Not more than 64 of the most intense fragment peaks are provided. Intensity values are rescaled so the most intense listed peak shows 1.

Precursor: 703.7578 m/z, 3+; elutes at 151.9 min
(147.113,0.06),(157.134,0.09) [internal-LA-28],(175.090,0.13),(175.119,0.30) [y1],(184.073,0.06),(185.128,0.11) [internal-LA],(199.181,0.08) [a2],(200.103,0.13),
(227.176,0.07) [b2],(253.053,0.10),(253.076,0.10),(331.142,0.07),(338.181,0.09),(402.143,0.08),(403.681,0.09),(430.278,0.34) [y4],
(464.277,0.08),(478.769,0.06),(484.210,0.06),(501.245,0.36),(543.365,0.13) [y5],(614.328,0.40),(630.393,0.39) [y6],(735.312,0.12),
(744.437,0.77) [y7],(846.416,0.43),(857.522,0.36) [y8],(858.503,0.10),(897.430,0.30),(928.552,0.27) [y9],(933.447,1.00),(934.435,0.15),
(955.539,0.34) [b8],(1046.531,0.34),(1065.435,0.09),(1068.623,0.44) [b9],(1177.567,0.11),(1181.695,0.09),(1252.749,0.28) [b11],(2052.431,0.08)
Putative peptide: LLAPHFLYLLAINSLALAR
Conf.: high, 99%
Competing matches: none in contention
Modifications: none
Theoretical neutral mass: 2108.2510 Da
Mass error: +0.3 ppm
Bond coverage: 10 of 18
Protein: Arachidonate 5-lipoxygenase (NEMVEDRAFT_v1g229180, A7S1H7)
Organism: Nematostella vectensis
Residues whose order the peaks leave open: A3-Y8, A16-A18
Probable second peptide in the scan: AMSC[Carbamidomethyl]TAIAQMLSTMLYYR/3 at m/z 704.33, with 338.18 y2; 501.25 y3; 614.33 y4; 846.42 y6; 933.45 y7; 1046.53 y8

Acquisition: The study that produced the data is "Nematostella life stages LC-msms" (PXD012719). Sampled organism(s): Nematostella vectensis. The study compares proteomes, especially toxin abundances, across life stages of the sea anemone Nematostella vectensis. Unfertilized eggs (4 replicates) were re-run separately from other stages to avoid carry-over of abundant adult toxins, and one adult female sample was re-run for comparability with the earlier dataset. The proteins were cleaved with trypsin. Run on Q Exactive, fragmented with HCD.